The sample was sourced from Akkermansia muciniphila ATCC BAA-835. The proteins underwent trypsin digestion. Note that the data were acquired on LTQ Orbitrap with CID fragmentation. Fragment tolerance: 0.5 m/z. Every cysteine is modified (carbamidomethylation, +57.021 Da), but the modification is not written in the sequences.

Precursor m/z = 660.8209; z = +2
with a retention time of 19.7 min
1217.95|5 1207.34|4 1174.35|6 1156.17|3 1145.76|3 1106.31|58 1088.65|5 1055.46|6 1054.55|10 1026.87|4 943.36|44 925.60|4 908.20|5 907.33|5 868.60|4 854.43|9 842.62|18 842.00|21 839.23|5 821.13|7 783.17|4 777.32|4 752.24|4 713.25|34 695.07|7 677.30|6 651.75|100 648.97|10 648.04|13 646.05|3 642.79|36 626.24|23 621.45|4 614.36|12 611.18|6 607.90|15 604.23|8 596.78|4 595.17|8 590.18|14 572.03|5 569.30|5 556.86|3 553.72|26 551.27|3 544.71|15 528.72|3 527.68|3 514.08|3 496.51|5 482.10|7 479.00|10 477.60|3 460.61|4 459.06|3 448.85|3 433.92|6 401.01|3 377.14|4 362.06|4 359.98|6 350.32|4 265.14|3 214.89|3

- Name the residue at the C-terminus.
  Lysine, K.

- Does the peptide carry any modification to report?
  Negative.

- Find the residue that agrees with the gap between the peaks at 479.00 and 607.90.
  The step is 128.90; glutamate (E) has residue mass 129.04 and matches it.

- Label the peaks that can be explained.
  m/z 482.10: y4
m/z 569.30: y5
m/z 626.24: y6
m/z 713.25: y7
m/z 842.00: y8
m/z 943.36: y9
m/z 1106.31: y10
m/z 553.72: y10^2+
m/z 1207.34: y11
m/z 604.23: y11^2+
m/z 214.89: b2
m/z 479.00: b4
m/z 607.90: b5
m/z 752.24: b7
m/z 839.23: b8
m/z 1174.35: b11
m/z 377.14: y3-18
m/z 551.27: y5-18
m/z 544.71: y10-18^2+
m/z 595.17: y11-18^2+
m/z 359.98: b3-18
m/z 590.18: b5-18
m/z 677.30: b6-18
m/z 821.13: b8-18
m/z 651.75: p-18^2+

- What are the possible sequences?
  LTYTESGSSFTK, probability 99%

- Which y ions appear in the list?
  y4, y5, y6, y7, y8, y9, y10 and y11.

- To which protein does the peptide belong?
  Outer membrane autotransporter barrel domain protein (Amuc_1039, B2UQY0), residues 318 to 329.